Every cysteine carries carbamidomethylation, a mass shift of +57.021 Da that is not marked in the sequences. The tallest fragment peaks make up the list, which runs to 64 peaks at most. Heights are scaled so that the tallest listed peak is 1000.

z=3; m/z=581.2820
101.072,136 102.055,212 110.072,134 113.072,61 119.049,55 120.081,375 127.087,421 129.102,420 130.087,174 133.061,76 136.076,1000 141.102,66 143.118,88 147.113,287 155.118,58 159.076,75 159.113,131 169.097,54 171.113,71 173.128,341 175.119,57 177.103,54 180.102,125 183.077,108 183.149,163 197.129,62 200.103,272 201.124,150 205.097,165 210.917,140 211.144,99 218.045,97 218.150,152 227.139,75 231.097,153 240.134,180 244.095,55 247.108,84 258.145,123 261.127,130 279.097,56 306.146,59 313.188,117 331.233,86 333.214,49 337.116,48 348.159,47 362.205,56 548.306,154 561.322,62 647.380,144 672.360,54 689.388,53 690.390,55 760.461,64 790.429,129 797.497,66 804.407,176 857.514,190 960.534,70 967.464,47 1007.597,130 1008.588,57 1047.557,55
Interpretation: AQLM[Oxidation]SVEYDQTELAK, probability 0.99
Molecular formula: C74H120N18O28S; Theoretical neutral mass: 1740.8240 Da; Precursor error: +0.1 ppm; Intensity explained: 41%; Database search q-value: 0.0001; Measured neutral mass: 1740.824 Da; Stretches of unproven order: A1-Q2, M4-E7, T11-E12
Peaks accounted for: 101.072 [immonium Q]; 102.055 [immonium E]; 129.102 [y1-H2O]; 130.087 [y1-NH3]; 136.076 [immonium Y]; 147.113 [y1]; 183.077 [b2-NH3]; 200.103 [b2]; 201.124 [y2-NH3]; 218.150 [y2]; 313.188 [b3]; 331.233 [y3]; 348.159 [int(LM[Oxidation]S)]; 561.322 [y5]; 672.360 [y6-NH3]; 689.388 [y6]; 804.407 [y7]; 967.464 [y8]

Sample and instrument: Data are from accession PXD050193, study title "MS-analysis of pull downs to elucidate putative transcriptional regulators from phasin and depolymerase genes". The biological material was derived from Cupriavidus necator H16. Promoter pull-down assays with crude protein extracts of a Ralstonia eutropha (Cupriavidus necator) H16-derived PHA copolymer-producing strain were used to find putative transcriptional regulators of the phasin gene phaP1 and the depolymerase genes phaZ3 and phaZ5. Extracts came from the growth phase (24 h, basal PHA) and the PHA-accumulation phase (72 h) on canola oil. Proteins were digested with trypsin. The data come from Q Exactive HF. Multiply charged fragments may be listed at their singly charged m/z, since the data were charge-deconvoluted.